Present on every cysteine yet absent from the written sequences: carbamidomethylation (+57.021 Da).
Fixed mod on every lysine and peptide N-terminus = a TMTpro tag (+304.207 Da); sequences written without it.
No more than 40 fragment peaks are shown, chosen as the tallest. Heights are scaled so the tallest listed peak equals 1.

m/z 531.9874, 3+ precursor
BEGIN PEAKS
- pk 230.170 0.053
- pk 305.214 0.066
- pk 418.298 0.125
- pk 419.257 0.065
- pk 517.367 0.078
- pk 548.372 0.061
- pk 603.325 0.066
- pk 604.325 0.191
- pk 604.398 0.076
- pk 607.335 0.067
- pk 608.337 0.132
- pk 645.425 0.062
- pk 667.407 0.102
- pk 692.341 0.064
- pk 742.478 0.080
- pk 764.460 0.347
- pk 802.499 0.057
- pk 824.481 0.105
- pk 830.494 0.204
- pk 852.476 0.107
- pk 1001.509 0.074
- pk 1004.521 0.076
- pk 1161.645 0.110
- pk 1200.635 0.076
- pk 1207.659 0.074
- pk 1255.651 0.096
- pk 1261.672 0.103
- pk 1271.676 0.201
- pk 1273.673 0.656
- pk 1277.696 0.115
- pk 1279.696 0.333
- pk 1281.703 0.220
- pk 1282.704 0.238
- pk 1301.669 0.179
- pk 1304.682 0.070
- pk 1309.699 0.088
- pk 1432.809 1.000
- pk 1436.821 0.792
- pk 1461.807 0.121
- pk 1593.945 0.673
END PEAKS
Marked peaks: 548.372 y2 +PK; 645.425 y3 +P; 742.478 y4 +P; 418.298 b1 +L; 517.367 b2 +V; 604.398 b3 +S; 852.476 b5 +PE[Cation:Na]; 824.481 a5; 1593.945 precursor; 305.214 whole tag
Peptide candidates:
#1 LVSPEPPPK, carrying a sodium ion in place of a proton (+21.982 Da) at an undetermined site (0.40)

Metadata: Derived from Rattus norvegicus. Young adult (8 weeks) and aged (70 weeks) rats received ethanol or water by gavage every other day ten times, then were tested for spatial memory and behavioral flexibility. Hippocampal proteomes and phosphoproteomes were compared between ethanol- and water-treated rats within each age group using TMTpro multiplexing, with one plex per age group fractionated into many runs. Peptides were generated by digestion with trypsin. Acquisition was done on Q Exactive HF.